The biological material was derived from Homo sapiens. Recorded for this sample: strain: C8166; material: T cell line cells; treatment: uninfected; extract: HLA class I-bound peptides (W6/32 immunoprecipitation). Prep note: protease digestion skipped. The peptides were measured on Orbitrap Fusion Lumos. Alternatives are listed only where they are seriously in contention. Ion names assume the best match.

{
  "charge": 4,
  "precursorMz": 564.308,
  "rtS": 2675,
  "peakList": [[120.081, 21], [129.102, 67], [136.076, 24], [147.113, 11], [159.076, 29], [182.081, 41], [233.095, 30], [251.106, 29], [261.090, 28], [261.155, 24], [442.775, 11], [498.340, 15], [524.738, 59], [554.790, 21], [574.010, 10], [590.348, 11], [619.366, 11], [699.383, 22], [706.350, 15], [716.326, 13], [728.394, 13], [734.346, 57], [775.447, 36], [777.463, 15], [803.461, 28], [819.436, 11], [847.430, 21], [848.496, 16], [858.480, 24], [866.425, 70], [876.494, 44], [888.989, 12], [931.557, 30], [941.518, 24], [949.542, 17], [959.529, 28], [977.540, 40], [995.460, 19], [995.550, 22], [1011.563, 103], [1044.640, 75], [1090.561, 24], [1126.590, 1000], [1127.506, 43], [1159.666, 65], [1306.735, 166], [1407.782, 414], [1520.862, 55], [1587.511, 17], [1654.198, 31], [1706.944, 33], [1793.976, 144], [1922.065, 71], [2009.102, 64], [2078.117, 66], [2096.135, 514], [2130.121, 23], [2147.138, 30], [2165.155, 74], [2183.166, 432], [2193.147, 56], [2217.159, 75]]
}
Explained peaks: 147.113 y1, 803.461 y7, 931.557 y8, 1044.640 y9, 1159.666 y10, 1306.735 y11, 1407.782 y12, 1520.862 y13, 1706.944 y14, 1793.976 y15, 1922.065 y16, 2009.102 y17, 2096.135 y18, 699.383 y18^3, 2183.166 y19, 728.394 y19^3, 159.076 b2, 734.346 b7, 847.430 b8, 129.102 y1-18, 2078.117 y18-18, 2165.155 y19-18, 706.350 a7, 819.436 a8, 120.081 imm(F)
Likeliest peptide: ASSSKSWITFDLKNKEVSVK, probability 0.99
Cleavages seen: 14 of 19; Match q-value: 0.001; Protein's organism: Homo sapiens; Observed mass: 2253.203 Da; Stretches of unproven order: N14-V19
Likely also present: DLRKYVTTM (2+), giving 251.106 y2, 775.447 b6, 876.494 b7, 977.540 b8, 1011.563 y8